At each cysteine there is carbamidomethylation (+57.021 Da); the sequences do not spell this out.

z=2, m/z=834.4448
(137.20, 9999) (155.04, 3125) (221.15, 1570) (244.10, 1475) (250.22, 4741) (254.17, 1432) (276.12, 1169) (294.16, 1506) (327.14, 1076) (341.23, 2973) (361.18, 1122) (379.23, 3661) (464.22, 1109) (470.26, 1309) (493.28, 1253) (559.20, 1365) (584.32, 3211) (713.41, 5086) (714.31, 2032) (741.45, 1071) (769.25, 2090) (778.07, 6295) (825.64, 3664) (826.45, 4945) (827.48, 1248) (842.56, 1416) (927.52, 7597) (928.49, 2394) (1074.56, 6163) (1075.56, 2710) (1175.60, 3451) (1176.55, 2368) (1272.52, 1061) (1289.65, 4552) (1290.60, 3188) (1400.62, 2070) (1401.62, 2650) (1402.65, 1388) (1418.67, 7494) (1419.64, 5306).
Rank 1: LK(+8)ENTFTIENESVK(+8) 99%
Mods: a heavy SILAC label on K2 and a heavy SILAC label on K14
Error: +0.1 ppm
Protein match: Elongator complex protein 2 (ELP2, Q6IA86)
Residues: 255-268
Observed mass: 1666.875 Da
Marked peaks: 137.20 [y1-H2O], 155.04 [y1], 250.22 [b2], 254.17 [y2], 341.23 [y3], 361.18 [b3-H2O], 379.23 [b3], 464.22 [y8++], 470.26 [y4], 493.28 [b4], 584.32 [y5], 713.41 [y6], 714.31 [y6 isotope], 741.45 [b6], 778.07 [y13++], 825.64 [prec-H2O++], 826.45 [y7], 827.48 [y7 isotope], 842.56 [b7], 927.52 [y8], 928.49 [y8 isotope], 1074.56 [y9], 1075.56 [y9 isotope], 1175.60 [y10], 1176.55 [y10 isotope], 1272.52 [y11-NH3], 1289.65 [y11], 1290.60 [y11 isotope], 1400.62 [y12-H2O], 1401.62 [y12-NH3], 1402.65 [y12-NH3 isotope], 1418.67 [y12], 1419.64 [y12 isotope]

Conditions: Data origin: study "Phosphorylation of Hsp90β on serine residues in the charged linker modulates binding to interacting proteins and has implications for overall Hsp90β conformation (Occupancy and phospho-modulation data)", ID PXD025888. Taxonomy: Homo sapiens. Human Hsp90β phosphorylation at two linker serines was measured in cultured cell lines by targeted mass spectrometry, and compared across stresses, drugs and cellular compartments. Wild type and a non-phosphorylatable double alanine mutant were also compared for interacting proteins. Instrument for these spectra: Orbitrap Fusion. MS2 resolution: low (0.5 m/z tolerance).